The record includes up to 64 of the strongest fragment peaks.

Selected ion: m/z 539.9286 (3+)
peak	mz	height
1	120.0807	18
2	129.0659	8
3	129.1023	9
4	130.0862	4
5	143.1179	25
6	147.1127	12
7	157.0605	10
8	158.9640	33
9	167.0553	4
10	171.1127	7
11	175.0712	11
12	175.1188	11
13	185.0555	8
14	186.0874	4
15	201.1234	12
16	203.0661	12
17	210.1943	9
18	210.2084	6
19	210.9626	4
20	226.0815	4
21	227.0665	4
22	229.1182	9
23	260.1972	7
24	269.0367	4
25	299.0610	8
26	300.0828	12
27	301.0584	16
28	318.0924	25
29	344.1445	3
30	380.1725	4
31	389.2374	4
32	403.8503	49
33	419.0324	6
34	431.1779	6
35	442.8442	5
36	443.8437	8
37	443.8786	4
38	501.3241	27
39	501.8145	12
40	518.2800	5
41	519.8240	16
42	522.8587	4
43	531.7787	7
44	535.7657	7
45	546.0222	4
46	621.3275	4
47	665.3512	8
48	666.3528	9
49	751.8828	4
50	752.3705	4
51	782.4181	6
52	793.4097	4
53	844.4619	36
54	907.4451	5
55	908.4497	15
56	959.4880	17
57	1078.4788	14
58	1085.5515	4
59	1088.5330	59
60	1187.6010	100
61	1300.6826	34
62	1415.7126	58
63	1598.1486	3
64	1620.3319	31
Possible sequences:
1. N[Deamidated]SDLVEDVEDGIRR (95%)
Elemental formula: C65H108N20O28 | Matched intensity: 55% | Bonds covered: 9 of 13 | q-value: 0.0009 | Protein match: ABC efflux transporter, FtsX-domain permease protein (NCAV_1625, A0A2K5AT08) | Residues: 240-253 | Order not shown by the fragments: V8-D10, G11-R13
Fragment matches:
143.1179: int(GI-28)
171.1127: int(GI)
175.0712: a(2)
175.1188: y(1)
185.0555: b(2)-18
201.1234: int(DL-28)
203.0661: b(2)
229.1182: int(DL)
300.0828: b(3)-18
318.0924: b(3)
344.1445: int(VED)
431.1779: b(4)
501.3241: y(4)
535.7657: y(9)-18^2
751.8828: y(13)^2
844.4619: y(7)
959.4880: y(8)
1088.5330: y(9)
1187.6010: y(10)
1300.6826: y(11)
1415.7126: y(12)

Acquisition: Species of origin: Candidatus Nitrosocaldus cavascurensis. Sample details: material: cell membrane fraction; medium: freshwater medium with 1 mM ammonium chloride and 1 mM pyruvate; setting: bioreactor batch culture at 68 °C, pH 7.0; extract: n-dodecyl-beta-D-maltoside solubilized membrane proteins, blue-native PAGE gel bands. The proteins had been digested by trypsin. Instrument of acquisition: Q Exactive HF. Charge deconvolution was applied to those fragments whose charge was readable.